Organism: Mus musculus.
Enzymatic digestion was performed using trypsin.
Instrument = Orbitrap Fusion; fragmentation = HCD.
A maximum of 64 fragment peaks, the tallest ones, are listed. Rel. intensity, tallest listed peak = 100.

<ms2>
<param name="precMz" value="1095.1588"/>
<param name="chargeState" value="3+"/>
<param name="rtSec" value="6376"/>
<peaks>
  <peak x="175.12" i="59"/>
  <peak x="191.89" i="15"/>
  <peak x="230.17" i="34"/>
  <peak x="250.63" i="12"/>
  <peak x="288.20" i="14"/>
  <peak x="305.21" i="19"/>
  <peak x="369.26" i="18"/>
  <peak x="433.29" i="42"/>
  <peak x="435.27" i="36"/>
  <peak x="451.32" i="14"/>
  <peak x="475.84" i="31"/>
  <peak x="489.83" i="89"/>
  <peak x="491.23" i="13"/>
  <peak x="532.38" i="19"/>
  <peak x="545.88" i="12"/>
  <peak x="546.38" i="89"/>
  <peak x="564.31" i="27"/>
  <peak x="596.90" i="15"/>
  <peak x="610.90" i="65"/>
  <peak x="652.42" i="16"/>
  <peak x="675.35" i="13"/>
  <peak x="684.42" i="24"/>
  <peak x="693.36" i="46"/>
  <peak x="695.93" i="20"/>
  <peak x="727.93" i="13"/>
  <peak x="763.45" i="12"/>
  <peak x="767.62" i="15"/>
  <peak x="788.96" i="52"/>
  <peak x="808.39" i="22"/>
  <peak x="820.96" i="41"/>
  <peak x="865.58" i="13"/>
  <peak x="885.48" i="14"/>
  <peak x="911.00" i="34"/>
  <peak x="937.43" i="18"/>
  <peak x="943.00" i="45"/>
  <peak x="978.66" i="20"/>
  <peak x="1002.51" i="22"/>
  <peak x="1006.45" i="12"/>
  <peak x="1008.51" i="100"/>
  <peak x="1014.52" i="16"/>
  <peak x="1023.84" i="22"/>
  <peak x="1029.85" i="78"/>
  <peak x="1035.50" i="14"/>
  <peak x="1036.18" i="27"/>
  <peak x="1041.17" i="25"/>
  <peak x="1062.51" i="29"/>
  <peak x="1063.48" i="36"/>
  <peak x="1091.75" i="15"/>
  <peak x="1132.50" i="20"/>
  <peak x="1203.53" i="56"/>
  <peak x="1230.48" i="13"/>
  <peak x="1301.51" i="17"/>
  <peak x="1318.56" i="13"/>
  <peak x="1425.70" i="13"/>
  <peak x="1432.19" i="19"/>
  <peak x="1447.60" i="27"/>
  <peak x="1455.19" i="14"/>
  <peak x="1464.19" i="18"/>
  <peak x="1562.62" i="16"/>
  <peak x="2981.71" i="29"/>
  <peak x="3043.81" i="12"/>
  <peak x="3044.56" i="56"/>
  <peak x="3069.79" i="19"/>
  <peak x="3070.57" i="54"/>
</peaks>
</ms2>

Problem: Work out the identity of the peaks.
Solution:
y(1) +R 175.12
y(2) +I 288.20
y(3) +F 435.27
y(4) +E 564.31
y(5) +E 693.36
y(6) +D 808.39
y(7) +E 937.43
b(1)(2+) +(+304.21)-K(+304.21) 369.26
b(2) +Q 865.58
b(2)(2+) 433.29
b(3) +I 978.66
b(3)(2+) 489.83
b(4) +I 1091.75
b(4)(2+) 546.38
b(5)(2+) +E 610.90
b(6)(2+) +M(+15.99) 684.42
b(7)(2+) +S 727.93
b(8)(2+) +A 763.45
b(9)(2+) +D 820.96
b(10)(2+) +E 885.48
b(11)(2+) +D 943.00
y(5)-18 675.35
y(8)-98 1006.45
y(9)-98 1063.48
y(10)-98 1230.48
y(11)-98 1301.51
y(17)-17(2+) 1023.84
p-98(3+) 1062.51
tag ion 305.21

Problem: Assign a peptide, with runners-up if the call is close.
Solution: (+304.21)-K(+304.21)QIIEM(+15.99)SADEDAS(+79.97)GS(+79.97)EDEEFIR (very strong)

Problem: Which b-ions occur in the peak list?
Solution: b1, b2, b3, b4, b5, b6, b7, b8, b9, b10 and b11.